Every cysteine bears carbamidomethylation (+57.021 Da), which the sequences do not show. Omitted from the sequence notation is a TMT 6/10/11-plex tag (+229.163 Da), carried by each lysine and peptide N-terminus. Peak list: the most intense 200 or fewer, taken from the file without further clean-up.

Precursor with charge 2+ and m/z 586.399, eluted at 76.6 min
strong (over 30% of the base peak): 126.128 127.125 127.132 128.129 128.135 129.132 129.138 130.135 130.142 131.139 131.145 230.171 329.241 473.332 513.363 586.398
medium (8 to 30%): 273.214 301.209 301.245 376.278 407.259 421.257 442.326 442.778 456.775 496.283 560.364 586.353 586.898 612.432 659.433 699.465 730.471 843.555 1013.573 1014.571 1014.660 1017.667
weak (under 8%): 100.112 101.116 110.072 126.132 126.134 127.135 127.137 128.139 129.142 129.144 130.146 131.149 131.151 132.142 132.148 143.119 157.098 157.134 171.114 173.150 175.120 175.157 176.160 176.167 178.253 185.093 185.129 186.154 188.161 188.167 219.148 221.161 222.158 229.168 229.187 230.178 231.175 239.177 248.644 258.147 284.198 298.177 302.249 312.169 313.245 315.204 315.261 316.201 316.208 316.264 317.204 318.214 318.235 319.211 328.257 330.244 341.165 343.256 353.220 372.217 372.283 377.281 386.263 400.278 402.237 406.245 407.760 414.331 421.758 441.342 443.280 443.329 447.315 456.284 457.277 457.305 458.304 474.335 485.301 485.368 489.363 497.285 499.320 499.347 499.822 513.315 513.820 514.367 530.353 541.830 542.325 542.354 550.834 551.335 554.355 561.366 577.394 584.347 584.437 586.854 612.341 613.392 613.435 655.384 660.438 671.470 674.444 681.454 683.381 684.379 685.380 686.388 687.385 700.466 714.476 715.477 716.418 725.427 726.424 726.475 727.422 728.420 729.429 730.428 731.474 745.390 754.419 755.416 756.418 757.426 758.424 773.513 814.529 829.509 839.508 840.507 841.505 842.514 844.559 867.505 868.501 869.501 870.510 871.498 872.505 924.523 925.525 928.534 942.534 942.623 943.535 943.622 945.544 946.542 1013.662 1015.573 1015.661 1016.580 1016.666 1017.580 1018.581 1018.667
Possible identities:
1. VIAVSPK - tentative, 50%
2. VLAVSPK - tentative, 50%
I/L variants: identical fragment masses.
Labelled peaks, assuming the first:
376.278  y1
473.332  y2
560.364  y3
659.433  y4
730.471  y5
843.555  y6
329.241  b1
442.326  b2
513.363  b3
612.432  b4
699.465  b5
542.354  y3-H2O
681.454  b5-H2O
301.245  a1
414.331  a2
485.368  a3
584.437  a4
671.470  a5
577.394  precursor-H2O²⁺
586.398  precursor²⁺
143.119  int AV-CO
157.098  int SP-CO
157.134  int IA-CO
171.114  int AV
185.093  int SP
185.129  int IA
258.147  int AVS
284.198  int IAV
230.171  tag ion
126.128  reporter ion
126.132  reporter ion
126.134  reporter ion
127.125  reporter ion
127.132  reporter ion
127.135  reporter ion
127.137  reporter ion
128.129  reporter ion
128.135  reporter ion
128.139  reporter ion
129.132  reporter ion
129.138  reporter ion
129.142  reporter ion
129.144  reporter ion
130.135  reporter ion
130.142  reporter ion
130.146  reporter ion
131.139  reporter ion
131.145  reporter ion
131.149  reporter ion
131.151  reporter ion
231.175  tag ion 13C
302.249  a1 13C
330.244  b1 13C
377.281  y1 13C
443.329  b2 13C
474.335  y2 13C
514.367  b3 13C
561.366  y3 13C
586.898  precursor²⁺ 13C
613.435  b4 13C
660.438  y4 13C
700.466  b5 13C
731.474  y5 13C
844.559  y6 13C

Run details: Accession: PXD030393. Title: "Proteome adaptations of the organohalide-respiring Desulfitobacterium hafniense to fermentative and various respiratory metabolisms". Material from Desulfitobacterium hafniense DCB-2 was analysed. The sample: strain: DCB-2; material: cells; extract: OFF-Gel peptide fraction; fraction: 12. Digestion enzyme: trypsin. Instrument and fragmentation method: Orbitrap Fusion Lumos, HCD.